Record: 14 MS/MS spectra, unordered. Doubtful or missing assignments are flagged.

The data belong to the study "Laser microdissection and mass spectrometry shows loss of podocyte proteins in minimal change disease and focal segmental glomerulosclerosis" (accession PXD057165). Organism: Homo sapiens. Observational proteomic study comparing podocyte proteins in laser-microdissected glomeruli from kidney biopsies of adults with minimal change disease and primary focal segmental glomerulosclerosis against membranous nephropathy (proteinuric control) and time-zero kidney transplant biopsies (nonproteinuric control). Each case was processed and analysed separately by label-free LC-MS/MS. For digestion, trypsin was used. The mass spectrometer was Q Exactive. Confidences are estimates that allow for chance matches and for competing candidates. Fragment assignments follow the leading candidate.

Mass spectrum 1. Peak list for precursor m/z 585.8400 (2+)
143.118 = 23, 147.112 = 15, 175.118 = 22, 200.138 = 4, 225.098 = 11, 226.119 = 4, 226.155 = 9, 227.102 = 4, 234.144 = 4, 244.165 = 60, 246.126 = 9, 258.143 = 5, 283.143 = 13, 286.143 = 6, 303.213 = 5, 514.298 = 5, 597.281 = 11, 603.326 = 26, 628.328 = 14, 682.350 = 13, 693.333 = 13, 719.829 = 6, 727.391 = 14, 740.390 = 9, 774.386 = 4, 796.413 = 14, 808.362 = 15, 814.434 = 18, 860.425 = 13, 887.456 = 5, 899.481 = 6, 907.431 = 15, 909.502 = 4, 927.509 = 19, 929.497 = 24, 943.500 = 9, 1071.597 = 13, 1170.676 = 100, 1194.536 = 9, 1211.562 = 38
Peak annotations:
147.112	y1
244.165	y2
929.497	y9
1071.597	y10
628.328	b6
727.391	b7
814.434	b8
927.509	b9
226.155	y2-H2O
796.413	b8-H2O
909.502	b9-H2O
1170.676	p
Top hit: VK[Methyl]GDVDVSLPK
ID confidence: 35%
Other candidates: VKGDVDISLPK, probability 35%; VKGDVDVTLPK, probability 10%

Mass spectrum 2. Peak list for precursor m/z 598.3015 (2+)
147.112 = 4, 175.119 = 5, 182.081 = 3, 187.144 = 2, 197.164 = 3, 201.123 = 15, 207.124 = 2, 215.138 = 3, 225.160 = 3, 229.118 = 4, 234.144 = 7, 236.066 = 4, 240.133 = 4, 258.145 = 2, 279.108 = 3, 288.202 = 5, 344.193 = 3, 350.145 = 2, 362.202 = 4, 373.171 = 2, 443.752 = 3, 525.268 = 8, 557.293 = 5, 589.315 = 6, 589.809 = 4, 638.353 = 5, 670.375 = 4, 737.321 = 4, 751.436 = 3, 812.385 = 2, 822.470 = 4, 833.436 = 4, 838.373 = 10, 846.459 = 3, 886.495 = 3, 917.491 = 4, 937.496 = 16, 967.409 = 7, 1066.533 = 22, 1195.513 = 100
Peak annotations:
147.112	y1
234.144	y2
362.202	y3
846.459	y7
917.491	y8
279.108	b2
350.145	b3
344.193	y3-H2O
Top hit: [Delta:H(2)C(2)]-DHALLEEQSK
ID confidence: 40%
Other candidates: nothing close

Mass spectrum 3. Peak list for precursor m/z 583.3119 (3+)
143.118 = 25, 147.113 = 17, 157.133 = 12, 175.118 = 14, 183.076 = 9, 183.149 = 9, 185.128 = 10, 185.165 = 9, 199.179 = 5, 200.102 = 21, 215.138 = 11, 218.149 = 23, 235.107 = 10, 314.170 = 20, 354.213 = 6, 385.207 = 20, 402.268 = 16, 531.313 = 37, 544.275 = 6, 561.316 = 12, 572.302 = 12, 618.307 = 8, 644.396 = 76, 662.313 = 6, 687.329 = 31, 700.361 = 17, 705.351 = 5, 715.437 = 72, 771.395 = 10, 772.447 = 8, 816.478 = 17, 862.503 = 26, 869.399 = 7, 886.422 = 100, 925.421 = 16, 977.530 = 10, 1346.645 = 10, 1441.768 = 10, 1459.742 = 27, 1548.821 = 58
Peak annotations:
147.113	y1
218.149	y2
402.268	y4
531.313	y5
644.396	y6
715.437	y7
862.503	y8
977.530	y9
1548.821	y14
200.102	b2
572.302	b5
700.361	b6
771.395	b7
886.422	b8
1346.645	b12
183.076	b2-NH3
869.399	b8-NH3
157.133	internal AI-CO
185.128	internal AI
314.170	internal AIE
385.207	internal AIEA
Top hit: AQTK[Methyl]EQADFAIEALAK
ID confidence: 65%
Other candidates: AQTK[Methyl]EQADFALEALAK, probability 20%

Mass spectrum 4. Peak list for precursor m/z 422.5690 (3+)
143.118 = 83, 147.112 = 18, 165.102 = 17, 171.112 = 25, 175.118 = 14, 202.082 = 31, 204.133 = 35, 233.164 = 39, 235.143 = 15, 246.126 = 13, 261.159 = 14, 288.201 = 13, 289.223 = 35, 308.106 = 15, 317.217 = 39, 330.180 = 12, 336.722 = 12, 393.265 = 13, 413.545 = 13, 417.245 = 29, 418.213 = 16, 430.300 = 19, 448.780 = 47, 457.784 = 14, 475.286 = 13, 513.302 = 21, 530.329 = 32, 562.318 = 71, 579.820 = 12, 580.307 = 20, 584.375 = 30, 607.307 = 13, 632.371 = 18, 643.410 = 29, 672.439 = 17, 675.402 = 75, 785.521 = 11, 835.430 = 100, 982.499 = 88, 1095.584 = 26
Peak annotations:
147.112	y1
289.223	y2
475.286	y4
562.318	y5
675.402	y6
835.430	y7
982.499	y8
1095.584	y9
171.112	b2
143.118	a2
233.164	internal IF-CO
261.159	internal IF
308.106	internal FC[Carbamidomethyl]
Top hit: AVIFC[Carbamidomethyl]LSADK[Methyl]K
ID confidence: 80%
Other candidates: AVIFC[Carbamidomethyl]LSADKK[Methyl], probability 10%

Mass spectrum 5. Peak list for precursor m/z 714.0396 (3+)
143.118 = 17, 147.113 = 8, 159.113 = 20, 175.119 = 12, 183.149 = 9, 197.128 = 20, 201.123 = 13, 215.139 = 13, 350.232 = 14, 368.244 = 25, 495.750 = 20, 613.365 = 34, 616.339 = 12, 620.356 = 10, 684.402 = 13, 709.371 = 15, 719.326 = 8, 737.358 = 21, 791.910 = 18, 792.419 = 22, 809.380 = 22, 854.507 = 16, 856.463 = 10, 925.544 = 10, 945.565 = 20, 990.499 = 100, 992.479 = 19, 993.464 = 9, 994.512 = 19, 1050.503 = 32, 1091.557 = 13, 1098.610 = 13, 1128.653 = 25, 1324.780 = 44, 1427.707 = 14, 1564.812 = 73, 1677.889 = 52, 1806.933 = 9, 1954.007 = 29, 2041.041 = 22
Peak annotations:
175.119	y1
737.358	y6
616.339	y10(2+)
709.371	y12(2+)
1564.812	y13
1677.889	y14
1806.933	y15
1954.007	y16
2041.041	y17
159.113	a2
143.118	imm. K(ac)
Top hit: VSFELFADK[Acetyl]VPKTAENFR
ID confidence: 45%
Other candidates: VSFELFADKVPK[Acetyl]TAENFR, probability 40%

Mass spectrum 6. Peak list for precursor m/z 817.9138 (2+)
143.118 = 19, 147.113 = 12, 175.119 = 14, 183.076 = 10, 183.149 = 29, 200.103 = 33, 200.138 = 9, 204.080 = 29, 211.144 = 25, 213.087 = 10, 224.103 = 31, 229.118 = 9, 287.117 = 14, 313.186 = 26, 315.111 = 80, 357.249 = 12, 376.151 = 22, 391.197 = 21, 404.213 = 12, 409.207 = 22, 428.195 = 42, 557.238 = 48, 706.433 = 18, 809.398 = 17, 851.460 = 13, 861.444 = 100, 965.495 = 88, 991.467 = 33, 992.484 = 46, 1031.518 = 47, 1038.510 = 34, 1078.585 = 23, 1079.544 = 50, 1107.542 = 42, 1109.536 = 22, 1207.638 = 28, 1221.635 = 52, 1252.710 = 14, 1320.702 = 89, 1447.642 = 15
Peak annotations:
147.113	y1
851.460	y7
965.495	y8
1078.585	y9
1207.638	y10
1320.702	y11
315.111	b2
428.195	b3
557.238	b4
287.117	a2
809.398	p-NH3(2+)
Top hit: [Delta:H(2)C(2)]-C[Carbamidomethyl]QLEINFNTLQTK
ID confidence: 90%
Other candidates: nothing close

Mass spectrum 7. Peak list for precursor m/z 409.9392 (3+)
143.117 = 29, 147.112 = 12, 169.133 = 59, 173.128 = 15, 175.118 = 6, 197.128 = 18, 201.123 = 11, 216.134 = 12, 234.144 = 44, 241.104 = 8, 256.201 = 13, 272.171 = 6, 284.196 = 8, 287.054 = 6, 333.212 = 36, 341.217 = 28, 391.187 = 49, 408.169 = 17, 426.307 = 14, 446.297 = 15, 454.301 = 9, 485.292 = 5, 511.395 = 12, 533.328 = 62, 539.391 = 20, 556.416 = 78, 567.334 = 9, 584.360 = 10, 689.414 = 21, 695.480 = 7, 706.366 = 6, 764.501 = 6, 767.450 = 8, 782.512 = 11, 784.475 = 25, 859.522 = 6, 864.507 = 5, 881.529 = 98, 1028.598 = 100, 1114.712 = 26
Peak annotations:
147.112	y1
234.144	y2
333.212	y3
446.297	y4
533.328	y5
1114.712	y10
284.196	b2
454.301	b4
695.480	b6
782.512	b7
216.134	y2-H2O
764.501	b7-H2O
256.201	a2
426.307	a4
341.217	internal K[Acetyl]LG
143.117	imm. K(ac)
Top hit: IK[Acetyl]LGLKSLVSK
ID confidence: 45%
Other candidates: [Acetyl]-IKLGLKSLVSK, probability 20%; IKLGLK[Acetyl]SLVSK, probability 15%; IK[Acetyl]LGIKSLVSK, probability 10%

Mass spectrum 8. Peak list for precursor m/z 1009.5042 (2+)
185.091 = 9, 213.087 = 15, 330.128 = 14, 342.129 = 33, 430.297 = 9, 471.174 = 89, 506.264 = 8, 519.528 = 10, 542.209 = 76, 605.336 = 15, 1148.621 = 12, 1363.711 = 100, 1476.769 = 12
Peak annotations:
506.264	y4
605.336	y5
1148.621	y10
1363.711	y12
213.087	b2
342.129	b3
471.174	b4
542.209	b5
185.091	a2
330.128	internal AEE
Top hit: [Delta:H(2)C(2)]-DAEEAISQTIDTIVDMIK
ID confidence: 40%
Other candidates: nothing close

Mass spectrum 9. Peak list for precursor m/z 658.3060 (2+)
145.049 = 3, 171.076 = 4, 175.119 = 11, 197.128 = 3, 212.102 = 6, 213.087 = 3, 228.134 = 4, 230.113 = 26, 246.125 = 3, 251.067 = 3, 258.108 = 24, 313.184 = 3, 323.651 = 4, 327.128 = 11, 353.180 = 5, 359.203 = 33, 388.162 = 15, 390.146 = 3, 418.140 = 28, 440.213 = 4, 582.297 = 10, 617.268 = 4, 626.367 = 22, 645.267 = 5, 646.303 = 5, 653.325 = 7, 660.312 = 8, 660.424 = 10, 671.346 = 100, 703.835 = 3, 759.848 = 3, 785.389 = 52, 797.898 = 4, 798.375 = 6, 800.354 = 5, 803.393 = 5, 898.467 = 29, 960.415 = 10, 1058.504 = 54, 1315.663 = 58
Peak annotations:
175.119	y1
359.203	y3
671.346	y6
785.389	y7
898.467	y8
1058.504	y9
258.108	b2
418.140	b3
645.267	b5
230.113	a2
390.146	a3
617.268	a5
212.102	internal NP
228.134	internal LN
388.162	internal C[Carbamidomethyl]LN
Top hit: [Carbamidomethyl]-AEC[Carbamidomethyl]LNPSQPSR
ID confidence: 70%
Other candidates: nothing close

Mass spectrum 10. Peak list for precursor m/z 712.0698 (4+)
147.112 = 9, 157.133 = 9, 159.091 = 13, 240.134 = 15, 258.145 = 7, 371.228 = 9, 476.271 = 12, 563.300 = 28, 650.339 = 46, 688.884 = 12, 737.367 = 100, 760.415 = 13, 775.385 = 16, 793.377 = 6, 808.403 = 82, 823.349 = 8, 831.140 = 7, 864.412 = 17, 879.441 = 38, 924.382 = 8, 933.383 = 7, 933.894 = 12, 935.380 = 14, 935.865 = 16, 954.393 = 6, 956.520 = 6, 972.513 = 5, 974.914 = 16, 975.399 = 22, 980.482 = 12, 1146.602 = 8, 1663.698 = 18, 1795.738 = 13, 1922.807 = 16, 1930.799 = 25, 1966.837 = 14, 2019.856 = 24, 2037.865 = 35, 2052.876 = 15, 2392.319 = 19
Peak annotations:
147.112	y1
476.271	y4
563.300	y5
650.339	y6
737.367	y7
808.403	y8
879.441	y9
980.482	y10
2052.876	y19
258.145	b2
371.228	b3
1663.698	b13
933.383	b15(2+)
1966.837	b16
2037.865	b17
240.134	b2-H2O
775.385	b6-H2O
823.349	b13-H2O(2+)
924.382	b15-H2O(2+)
974.914	b16-H2O(2+)
975.399	b16-NH3(2+)
2019.856	b17-H2O
Top hit: EKLC[Carbamidomethyl]YVALDFEQEMATAASSSSLEK, carrying a calcium ion in place of two protons (+37.947 Da) at an undetermined site
ID confidence: 90%
Other candidates: nothing close

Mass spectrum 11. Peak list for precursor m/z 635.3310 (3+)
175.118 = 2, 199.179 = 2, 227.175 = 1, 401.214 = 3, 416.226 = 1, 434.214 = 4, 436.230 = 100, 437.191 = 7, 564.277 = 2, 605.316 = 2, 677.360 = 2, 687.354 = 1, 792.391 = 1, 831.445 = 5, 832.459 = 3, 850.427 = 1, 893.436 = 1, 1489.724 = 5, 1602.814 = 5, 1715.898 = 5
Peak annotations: no assignments
Top hit: unidentified

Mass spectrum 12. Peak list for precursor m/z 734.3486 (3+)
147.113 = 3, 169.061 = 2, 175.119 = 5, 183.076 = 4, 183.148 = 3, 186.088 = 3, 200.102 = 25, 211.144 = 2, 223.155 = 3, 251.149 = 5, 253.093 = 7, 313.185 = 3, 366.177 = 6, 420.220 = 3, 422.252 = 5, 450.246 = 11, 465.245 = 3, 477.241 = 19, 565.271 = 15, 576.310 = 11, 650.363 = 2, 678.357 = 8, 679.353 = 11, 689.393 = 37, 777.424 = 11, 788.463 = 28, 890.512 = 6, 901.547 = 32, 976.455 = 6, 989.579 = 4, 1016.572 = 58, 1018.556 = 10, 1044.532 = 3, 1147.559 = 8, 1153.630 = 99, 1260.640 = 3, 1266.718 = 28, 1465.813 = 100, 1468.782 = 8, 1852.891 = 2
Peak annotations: no assignments
Top hit: no reliable match

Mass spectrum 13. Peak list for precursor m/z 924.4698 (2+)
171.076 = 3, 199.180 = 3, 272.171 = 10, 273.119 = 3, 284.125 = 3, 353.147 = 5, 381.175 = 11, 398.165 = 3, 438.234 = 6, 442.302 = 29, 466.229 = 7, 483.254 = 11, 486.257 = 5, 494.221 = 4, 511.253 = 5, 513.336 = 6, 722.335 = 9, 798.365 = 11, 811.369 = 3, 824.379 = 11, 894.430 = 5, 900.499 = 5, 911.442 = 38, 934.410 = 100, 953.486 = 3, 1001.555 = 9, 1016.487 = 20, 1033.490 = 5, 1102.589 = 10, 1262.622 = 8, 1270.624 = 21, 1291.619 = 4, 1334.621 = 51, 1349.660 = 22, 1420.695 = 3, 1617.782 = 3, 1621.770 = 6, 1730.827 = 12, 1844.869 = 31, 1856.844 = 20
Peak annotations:
900.499	y8
1001.555	y9
1102.589	y10
1262.622	y11
1349.660	y12
1420.695	y13
1621.770	y15
199.180	a2
Top hit: IISNASC[Carbamidomethyl]TTNC[Propionamide]LAPLAK
ID confidence: 35%
Other candidates: nothing close

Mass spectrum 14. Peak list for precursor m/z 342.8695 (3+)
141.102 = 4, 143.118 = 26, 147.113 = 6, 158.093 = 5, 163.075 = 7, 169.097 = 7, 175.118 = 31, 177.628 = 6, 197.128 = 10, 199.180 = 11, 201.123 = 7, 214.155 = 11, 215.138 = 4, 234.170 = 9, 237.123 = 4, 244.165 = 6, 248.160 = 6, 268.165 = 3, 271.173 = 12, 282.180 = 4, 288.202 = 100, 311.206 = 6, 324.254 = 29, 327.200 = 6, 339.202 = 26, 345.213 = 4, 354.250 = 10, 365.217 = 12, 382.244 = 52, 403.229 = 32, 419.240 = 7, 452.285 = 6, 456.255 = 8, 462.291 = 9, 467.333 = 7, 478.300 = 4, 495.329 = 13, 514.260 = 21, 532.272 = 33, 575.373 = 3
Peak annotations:
175.118	y1
288.202	y2
403.229	y3
532.272	y4
214.155	b2
311.206	b3
382.244	b4
495.329	b5
158.093	y1-NH3
271.173	y2-NH3
514.260	y4-H2O
197.128	b2-NH3
365.217	b4-NH3
478.300	b5-NH3
354.250	a4
467.333	a5
141.102	internal PA-CO
169.097	internal PA
282.180	internal PAL
Top hit: AK[Methyl]PALEDLR
ID confidence: 85%
Other candidates: nothing close